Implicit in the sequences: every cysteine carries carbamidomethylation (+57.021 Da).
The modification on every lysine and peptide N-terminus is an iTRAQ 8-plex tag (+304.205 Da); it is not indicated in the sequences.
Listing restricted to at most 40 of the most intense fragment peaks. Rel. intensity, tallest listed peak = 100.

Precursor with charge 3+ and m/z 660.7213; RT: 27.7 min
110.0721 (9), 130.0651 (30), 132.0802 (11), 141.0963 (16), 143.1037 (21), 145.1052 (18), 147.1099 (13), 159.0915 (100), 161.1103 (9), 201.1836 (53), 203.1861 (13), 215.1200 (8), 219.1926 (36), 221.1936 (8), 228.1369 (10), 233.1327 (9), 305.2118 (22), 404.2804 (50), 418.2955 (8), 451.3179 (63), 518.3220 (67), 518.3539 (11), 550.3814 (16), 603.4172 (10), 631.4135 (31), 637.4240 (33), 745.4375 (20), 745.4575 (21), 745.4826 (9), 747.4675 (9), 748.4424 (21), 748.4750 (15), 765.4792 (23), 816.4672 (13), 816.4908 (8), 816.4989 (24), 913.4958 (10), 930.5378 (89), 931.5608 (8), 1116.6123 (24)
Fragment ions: y1 +K (451.3179), y2 +V (550.3814), y3 +S (637.4240), y4 +Q (765.4792), b1 +V (404.2804), b2 +N (518.3220), b3 +I (631.4135), b4 +N (745.4575), b5 +A (816.4908), b6 +N (930.5378), b7 +W (1116.6123), y4-H2O (747.4675), y4-NH3 (748.4424), b6-NH3 (913.4958), a3 (603.4172), internal NI (228.1369), imm W (159.0915), intact tag (305.2118)
Likeliest peptide: VNINANWVQSVK (high)
Molecular formula: C75[13C]14H146N24[15N]2O24
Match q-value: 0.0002
Observed mass: 1979.142 Da
Order not fixed by the main ion series: none

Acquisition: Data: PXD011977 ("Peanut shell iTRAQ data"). Taxonomy: Arachis hypogaea. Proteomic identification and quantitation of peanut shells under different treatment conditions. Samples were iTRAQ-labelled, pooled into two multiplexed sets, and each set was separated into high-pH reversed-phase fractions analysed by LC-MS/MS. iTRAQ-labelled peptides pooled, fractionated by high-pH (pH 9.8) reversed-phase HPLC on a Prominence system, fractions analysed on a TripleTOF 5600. Conditions of this sample: run type: fraction series; material: shell; extract: high-pH reversed-phase peptide fraction; itraq channels: mixed treatment conditions. Cleavage enzyme: trypsin. Tandem mass spectra were obtained on TripleTOF 5600.